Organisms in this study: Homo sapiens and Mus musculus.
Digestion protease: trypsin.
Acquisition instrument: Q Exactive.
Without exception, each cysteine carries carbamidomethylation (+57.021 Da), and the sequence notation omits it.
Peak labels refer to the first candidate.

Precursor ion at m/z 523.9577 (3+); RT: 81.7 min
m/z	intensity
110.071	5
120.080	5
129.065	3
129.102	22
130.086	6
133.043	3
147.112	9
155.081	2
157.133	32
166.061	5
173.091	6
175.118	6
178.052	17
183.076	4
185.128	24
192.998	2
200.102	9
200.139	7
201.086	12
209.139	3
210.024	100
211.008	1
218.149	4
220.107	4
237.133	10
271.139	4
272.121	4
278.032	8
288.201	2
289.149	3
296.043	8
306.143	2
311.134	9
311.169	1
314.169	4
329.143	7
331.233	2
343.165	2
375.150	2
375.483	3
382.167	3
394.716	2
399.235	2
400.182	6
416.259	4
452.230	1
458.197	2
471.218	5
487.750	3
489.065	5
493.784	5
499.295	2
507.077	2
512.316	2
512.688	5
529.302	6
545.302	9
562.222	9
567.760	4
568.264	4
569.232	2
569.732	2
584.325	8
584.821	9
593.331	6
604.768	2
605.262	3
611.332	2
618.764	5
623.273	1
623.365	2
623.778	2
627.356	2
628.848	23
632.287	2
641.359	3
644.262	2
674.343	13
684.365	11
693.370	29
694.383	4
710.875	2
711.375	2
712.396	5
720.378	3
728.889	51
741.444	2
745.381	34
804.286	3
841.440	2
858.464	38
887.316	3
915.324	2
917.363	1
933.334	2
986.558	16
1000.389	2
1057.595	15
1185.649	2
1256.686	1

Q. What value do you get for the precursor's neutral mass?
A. Neutral mass: 1568.851 Da; formula: (m/z − 1.00728) × 3.

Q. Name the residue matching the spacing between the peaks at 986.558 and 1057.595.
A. Difference 71.037, in line with alanine (A) (residue mass 71.037).

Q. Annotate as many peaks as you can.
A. a2 at 157.133 | int AE-CO at 173.091 | y1 at 175.118 | int AE-H2O at 183.076 | b2 at 185.128 | int AQ at 200.102 | int AK at 200.139 | int AE at 201.086 | int AQA at 271.139 | int AEA at 272.121 | y2 at 288.201 | int EAQ-H2O at 311.134 | b3 at 314.169 | int EAQ at 329.143 | y3-NH3 at 399.235 | int AEAQ at 400.182 | y3 at 416.259 | y8(2+) at 493.784 | y9(2+) at 529.302 | y4 at 545.302 | y10-H2O(2+) at 584.325 | y10-NH3(2+) at 584.821 | y10(2+) at 593.331 | y11(2+) at 628.848 | y5 at 674.343 | y12-H2O(2+) at 684.365 | y12(2+) at 693.370 | b7-H2O at 694.383 | b7 at 712.396 | y13-NH3(2+) at 720.378 | y13(2+) at 728.889 | y6 at 745.381 | y7-NH3 at 841.440 | y7 at 858.464 | y8 at 986.558 | y9 at 1057.595 | y10 at 1185.649 | y11 at 1256.686

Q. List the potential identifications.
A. IAEAQAKLAEEQLR (confidence 99%)

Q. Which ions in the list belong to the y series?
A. y1, y2, y3, y4, y5, y6, y7, y8, y9, y10, y11, y12 and y13.